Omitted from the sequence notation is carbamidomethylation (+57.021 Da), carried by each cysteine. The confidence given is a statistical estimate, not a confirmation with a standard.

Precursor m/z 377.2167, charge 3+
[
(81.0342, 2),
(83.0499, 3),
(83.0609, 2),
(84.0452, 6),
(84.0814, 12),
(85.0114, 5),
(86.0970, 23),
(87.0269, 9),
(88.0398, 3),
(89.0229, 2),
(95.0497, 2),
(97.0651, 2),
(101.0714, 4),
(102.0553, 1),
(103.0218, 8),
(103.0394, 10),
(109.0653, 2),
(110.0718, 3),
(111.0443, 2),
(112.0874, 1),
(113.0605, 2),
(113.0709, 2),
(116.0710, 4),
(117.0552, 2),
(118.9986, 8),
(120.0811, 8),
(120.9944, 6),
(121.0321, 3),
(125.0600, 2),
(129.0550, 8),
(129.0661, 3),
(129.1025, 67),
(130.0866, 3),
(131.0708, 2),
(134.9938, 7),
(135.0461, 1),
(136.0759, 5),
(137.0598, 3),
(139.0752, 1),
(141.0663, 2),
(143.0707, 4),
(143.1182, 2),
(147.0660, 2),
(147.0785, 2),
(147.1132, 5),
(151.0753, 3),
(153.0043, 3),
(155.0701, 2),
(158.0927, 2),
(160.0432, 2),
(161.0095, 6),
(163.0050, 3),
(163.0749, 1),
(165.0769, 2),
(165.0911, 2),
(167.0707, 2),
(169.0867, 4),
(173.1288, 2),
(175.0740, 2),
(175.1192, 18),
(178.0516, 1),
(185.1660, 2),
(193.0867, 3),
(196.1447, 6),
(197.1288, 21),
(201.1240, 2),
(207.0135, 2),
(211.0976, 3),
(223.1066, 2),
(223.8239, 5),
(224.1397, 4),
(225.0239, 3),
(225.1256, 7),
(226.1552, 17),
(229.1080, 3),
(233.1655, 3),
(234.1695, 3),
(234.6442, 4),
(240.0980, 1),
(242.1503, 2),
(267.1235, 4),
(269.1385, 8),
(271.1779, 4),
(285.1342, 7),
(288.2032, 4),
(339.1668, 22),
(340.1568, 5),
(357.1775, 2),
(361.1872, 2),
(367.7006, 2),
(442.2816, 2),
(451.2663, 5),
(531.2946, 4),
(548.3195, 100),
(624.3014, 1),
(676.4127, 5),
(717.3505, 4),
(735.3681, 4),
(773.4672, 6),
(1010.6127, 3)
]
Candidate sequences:
1) QLDPKPYIR: very strong, 99%
PTMs: none; Chemical formula: C52H84N14O14; Precursor error: -0.8 ppm; Explained intensity: 40%; Bonds covered: 7 of 8; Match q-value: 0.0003; Source protein: Exocyst complex component SEC10 (SEC10, Q06245); Residues: 67-75; Protein's organism: Saccharomyces cerevisiae; Measured neutral mass: 1128.628 Da; Residues whose order the peaks leave open: Q1-L2
Explained peaks: 548.3195: y4+ | 86.0970: L/I immonium | 339.1668: b3-H2O+ | 175.1192: y1+ | 84.0814: K-NH3 immonium | 225.1256: b2-NH3+ | 773.4672: y6+ | 84.0452: Q-NH3 immonium | 136.0759: Y immonium | 676.4127: y5+ | 451.2663: y3+ | 224.1397: b2-H2O+ | 271.1779: y2-NH3+ | 531.2946: y4-NH3+ | 288.2032: y2+ | 101.0714: a1+ | 88.0398: D immonium | 357.1775: b3+ | 158.0927: y1-NH3+ | 242.1503: b2+ | 112.0874: R-NH3 immonium

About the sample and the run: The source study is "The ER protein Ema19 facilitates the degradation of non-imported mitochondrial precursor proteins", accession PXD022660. Species in the dataset: Chlamydomonas reinhardtii and Saccharomyces cerevisiae. Conditions of this sample: material: cell lysate; medium: full medium with 2% glucose; extract: GFP-Trap co-immunoprecipitation, on-bead tryptic digest. Digestion enzyme: trypsin. Tandem mass spectra were obtained on Q Exactive HF. Note that fragments of known charge are reported as if singly charged.